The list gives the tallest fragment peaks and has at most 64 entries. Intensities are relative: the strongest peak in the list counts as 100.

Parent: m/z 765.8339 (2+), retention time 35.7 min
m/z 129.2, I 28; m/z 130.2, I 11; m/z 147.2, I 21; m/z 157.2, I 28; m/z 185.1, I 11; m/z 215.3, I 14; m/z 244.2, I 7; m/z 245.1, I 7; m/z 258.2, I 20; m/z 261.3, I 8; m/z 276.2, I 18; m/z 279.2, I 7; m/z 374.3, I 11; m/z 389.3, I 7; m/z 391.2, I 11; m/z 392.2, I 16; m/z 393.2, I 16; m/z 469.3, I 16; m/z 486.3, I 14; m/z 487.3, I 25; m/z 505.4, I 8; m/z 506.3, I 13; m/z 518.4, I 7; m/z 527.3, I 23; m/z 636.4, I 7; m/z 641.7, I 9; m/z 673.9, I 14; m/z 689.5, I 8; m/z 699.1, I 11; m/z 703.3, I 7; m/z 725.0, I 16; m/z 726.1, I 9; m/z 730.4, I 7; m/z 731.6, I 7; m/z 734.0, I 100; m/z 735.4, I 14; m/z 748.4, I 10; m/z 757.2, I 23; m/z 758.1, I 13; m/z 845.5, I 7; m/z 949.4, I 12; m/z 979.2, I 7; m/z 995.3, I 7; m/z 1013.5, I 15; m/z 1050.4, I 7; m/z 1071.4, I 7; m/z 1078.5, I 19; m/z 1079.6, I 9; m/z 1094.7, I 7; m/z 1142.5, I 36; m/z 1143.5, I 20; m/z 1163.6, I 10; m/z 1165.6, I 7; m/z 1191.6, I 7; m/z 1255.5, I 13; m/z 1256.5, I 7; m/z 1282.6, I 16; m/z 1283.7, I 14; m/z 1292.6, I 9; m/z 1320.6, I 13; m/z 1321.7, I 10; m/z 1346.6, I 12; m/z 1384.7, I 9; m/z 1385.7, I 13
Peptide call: AIDDNM(+15.99)SLDEIEK + a sodium ion in place of a proton (+21.982 Da) (site open)
Match probability: 90%
Other candidates: nothing close
From protein: Carbamoyl-phosphate synthase [ammonia], mitochondrial (CPS1, P31327) | Protein positions: 857-869 | Protein's organism: Homo sapiens
Annotation:
b10	1142.5
y1-H2O	129.2
a2	157.2
precursor-H2O++	757.2
y1	147.2
b10 isotope	1143.5
y2-H2O	258.2
y2	276.2
b9	1013.5
a7	735.4
y11++	673.9
b11	1255.5
y11	1346.6
b2	185.1
b12	1384.7
b11 isotope	1256.5
y3	389.3
b9-H2O	995.3
y4	518.4
y12++	730.4

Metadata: Taxon: Homo sapiens. Proteins were digested with trypsin. Peptides were fragmented with HCD and the spectra were recorded on Orbitrap Fusion. The fragment scans are low resolution (about ±0.5 m/z).